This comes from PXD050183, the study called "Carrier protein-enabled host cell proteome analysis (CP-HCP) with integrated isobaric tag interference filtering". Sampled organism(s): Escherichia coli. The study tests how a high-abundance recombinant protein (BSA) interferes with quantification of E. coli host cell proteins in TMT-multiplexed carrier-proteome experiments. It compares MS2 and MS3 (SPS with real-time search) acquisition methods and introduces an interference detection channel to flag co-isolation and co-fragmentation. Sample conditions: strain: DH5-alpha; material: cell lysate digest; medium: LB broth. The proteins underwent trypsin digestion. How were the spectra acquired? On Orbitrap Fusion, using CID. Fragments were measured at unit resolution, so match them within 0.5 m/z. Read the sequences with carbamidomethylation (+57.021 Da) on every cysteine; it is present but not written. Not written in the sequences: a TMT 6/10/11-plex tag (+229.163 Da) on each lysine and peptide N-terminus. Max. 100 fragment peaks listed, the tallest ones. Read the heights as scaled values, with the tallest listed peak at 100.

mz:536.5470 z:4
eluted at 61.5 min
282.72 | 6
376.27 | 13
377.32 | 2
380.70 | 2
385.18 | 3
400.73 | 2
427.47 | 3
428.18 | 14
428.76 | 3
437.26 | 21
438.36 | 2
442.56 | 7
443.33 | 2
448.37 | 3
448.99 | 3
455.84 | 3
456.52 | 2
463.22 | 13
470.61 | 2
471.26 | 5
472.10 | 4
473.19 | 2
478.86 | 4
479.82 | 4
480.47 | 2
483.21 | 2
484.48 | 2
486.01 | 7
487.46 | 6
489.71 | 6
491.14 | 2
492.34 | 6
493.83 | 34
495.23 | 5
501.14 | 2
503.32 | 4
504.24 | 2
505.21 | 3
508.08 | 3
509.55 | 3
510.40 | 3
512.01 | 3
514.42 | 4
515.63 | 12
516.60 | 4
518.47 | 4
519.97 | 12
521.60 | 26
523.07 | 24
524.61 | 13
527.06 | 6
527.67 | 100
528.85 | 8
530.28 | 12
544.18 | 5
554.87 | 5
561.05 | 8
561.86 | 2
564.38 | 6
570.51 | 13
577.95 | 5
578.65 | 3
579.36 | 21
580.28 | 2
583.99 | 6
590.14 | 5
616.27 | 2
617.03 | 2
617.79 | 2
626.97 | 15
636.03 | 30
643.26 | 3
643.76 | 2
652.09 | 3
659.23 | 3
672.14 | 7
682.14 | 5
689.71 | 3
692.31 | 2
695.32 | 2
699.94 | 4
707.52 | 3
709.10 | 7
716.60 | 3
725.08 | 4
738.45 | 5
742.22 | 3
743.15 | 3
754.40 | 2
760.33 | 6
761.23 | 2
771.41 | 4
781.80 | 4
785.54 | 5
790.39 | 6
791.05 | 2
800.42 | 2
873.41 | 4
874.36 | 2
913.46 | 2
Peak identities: 376.27 (y1); 463.22 (y2); 564.38 (y3); 579.36 (y8²⁺); 636.03 (y9²⁺); 530.28 (b4); 659.23 (b5); 760.33 (b6); 873.41 (b7); 437.26 (b7²⁺); 493.83 (b8²⁺); 570.51 (y8-H2O²⁺); 626.97 (y9-H2O²⁺); 377.32 (y1 13C); 761.23 (b6 13C); 874.36 (b7 13C)
Peptide matches: {"AGN(deam)GETILTSELYTSK": 0.95}
Molecular formula: C88[13C]8H157N19[15N]2O33 | Precursor mass error: +5.9 ppm | Share of listed intensity explained: 29% | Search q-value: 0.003 | Protein match: UPF0339 protein YegP (yegP, Q8X7I0) | Residues: 21-36 | Organism: Escherichia coli | Residues whose order the peaks leave open: A1-G4, T9-Y13